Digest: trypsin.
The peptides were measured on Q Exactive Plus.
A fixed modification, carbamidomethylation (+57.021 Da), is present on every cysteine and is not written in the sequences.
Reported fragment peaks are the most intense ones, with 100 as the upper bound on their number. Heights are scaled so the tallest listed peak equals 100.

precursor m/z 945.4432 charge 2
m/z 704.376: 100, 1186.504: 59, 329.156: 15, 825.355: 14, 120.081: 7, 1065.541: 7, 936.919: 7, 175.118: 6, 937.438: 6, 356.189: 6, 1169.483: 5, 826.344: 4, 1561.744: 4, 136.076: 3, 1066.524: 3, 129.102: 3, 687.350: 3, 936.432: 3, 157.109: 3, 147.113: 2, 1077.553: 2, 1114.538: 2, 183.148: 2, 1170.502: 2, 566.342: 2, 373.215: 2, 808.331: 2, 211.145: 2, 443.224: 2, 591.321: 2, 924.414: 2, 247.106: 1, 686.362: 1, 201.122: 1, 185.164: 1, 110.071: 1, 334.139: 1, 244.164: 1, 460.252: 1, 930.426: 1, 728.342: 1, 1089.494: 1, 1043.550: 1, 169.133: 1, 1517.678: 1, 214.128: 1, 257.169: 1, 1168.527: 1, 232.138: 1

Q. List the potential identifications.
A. RGDFFSDVFDPFSPTR [99%]

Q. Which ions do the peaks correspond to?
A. 120.081 -> imm. F, 157.109 -> y1-H2O, 175.118 -> y1, 214.128 -> b2, 329.156 -> b3, 356.189 -> y3-NH3, 373.215 -> y3, 443.224 -> y4-NH3, 460.252 -> y4, 686.362 -> y6-H2O, 687.350 -> y6-NH3, 704.376 -> y6, 808.331 -> b7-NH3, 825.355 -> b7, 924.414 -> b8, 936.432 -> prec-H2O²⁺, 936.919 -> prec-NH3²⁺, 1065.541 -> y9, 1168.527 -> b10-H2O, 1169.483 -> b10-NH3, 1186.504 -> b10, 1517.678 -> b13, 1561.744 -> y13

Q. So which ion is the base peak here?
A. m/z 704.376 is labelled y6, which refers to the last 6 residues (PFSPTR), charge 1+.

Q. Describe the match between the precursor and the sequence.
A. The deviation from the calculated m/z of 945.4445 is -1.4 ppm.

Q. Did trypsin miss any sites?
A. The count is 1, after R1.